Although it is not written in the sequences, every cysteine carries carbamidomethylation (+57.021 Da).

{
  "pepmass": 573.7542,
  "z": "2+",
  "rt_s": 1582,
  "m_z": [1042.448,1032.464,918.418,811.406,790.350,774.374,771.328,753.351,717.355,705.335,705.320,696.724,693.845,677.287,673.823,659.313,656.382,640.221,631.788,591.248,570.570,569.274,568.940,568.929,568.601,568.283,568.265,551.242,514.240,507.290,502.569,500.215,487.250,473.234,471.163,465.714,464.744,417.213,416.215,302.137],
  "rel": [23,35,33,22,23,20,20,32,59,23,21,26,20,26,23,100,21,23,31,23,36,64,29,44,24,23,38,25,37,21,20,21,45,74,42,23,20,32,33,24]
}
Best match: NGGQMWGPDGK
Assignment confidence: 99%
Mods: none
Precursor mass error: +1.3 ppm
Bond coverage: 6 of 10
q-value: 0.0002
Source protein: Isocitrate dehydrogenase (NADP(+)) (NEF87_000071, A0ABY6HMJ4)
Protein positions: 363-373
Species: Candidatus Lokiarchaeum
Order not shown by the fragments: P8-K11
Fragment annotation:
416.215 → y4+
473.234 → y5+
659.313 → y6+
790.350 → y7+
918.418 → y8+
1032.464 → y10+
302.137 → y3-NH3+
471.163 → b5-NH3+

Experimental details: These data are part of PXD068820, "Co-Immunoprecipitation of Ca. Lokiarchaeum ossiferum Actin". Organism of origin: Candidatus Lokiarchaeum ossiferum. Sample details: material: formaldehyde-crosslinked cell lysate; treatment: IgG beads (control); extract: immunoprecipitation, on-bead digest. Digestion: trypsin. Acquisition instrument: timsTOF HT.